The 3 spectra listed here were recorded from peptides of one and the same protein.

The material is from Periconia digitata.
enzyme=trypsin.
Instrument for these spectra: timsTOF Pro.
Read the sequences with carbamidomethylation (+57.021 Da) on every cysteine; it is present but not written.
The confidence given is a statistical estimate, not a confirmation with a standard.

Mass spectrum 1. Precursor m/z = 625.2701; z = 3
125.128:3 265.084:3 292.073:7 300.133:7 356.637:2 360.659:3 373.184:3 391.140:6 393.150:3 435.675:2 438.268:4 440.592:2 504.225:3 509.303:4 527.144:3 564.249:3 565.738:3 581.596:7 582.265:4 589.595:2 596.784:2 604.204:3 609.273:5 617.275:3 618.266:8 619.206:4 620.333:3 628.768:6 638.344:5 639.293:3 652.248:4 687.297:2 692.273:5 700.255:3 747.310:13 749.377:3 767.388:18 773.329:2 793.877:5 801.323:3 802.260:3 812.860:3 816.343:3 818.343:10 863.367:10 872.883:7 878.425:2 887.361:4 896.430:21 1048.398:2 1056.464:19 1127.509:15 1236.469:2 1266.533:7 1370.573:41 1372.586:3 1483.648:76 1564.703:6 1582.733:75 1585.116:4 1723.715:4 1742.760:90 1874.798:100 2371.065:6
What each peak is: 438.268 [y3 +YKK] | 509.303 [y4 +A] | 638.344 [y5 +E] | 767.388 [y6 +E] | 896.430 [y7 +E] | 1056.464 [y8 +C] | 1127.509 [y9 +A] | 564.249 [y9^2] | 628.768 [y10^2 +E] | 1370.573 [y11 +N] | 1483.648 [y12 +L] | 1582.733 [y13 +V] | 1742.760 [y14 +C] | 292.073 [b2 +MC] | 391.140 [b3 +V] | 504.225 [b4 +L] | 618.266 [b5 +N] | 747.310 [b6 +E] | 818.343 [b7 +A] | 1236.469 [b10 +CEE] | 620.333 [y5-H2O] | 749.377 [y6-H2O] | 878.425 [y7-H2O] | 1564.703 [y13-H2O] | 863.367 [y14-NH3^2] | 801.323 [b7-NH3] | 373.184 [CVL internal]
Suggested sequence: MCVLNEACEEEAYKK
P(correct): 99%
Alternatives: n/a

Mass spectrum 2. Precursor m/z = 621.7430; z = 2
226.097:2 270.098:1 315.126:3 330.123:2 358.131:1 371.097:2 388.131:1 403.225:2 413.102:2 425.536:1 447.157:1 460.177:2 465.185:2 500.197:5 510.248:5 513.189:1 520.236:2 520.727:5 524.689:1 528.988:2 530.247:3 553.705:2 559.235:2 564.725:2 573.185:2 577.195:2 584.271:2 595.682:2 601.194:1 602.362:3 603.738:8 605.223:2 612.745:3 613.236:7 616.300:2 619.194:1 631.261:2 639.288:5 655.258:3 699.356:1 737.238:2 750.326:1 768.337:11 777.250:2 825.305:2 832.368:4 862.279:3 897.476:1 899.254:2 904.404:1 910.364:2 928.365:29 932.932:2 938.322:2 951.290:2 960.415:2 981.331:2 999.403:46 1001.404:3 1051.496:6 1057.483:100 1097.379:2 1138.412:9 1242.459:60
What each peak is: 510.248 [y4] | 639.288 [y5 +E] | 768.337 [y6 +E] | 928.365 [y7 +C] | 999.403 [y8 +A] | 500.197 [y8^2] | 564.725 [y9^2 +E] | 315.126 [b3 +NEA] | 862.279 [b7] | 750.326 [y6-H2O] | 910.364 [y7-H2O] | 612.745 [parent-H2O^2] | 613.236 [parent-NH3^2] | 388.131 [EEE internal]
Suggested sequence: NEACEEEAYK
P(correct): 99%
Alternatives: n/a

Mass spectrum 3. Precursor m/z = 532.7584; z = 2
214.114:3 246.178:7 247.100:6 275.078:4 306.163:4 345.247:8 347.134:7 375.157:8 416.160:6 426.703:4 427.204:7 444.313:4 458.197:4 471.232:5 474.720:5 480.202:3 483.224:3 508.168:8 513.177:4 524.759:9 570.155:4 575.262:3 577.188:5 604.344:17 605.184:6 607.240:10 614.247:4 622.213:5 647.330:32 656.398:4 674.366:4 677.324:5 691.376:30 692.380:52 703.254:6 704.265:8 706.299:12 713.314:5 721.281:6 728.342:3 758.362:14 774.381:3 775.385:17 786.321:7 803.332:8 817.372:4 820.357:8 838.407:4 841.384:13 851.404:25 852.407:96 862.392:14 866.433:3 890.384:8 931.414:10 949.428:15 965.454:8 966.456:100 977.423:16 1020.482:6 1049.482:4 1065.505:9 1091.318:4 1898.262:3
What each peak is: 246.178 [y2 +VK] | 345.247 [y3 +V] | 444.313 [y4 +V] | 604.344 [y5 +C] | 691.376 [y6 +S] | 851.404 [y7 +C] | 965.454 [y8 +N] | 483.224 [y8^2] | 214.114 [b2 +VN] | 474.720 [y8-NH3^2] | 703.254 [b6-NH3]
Suggested sequence: VNCSCVVVK
P(correct): 99%
Alternatives: n/a

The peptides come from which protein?
40S ribosomal protein S12 (PDIGIT_LOCUS6139, A0A9W4UF03).

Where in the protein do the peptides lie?
MCVLNEACEEEAYKK (66-80), NEACEEEAYK (70-79), VNCSCVVVK (121-129).

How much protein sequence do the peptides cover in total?
24 of 149 residues, which is 16%.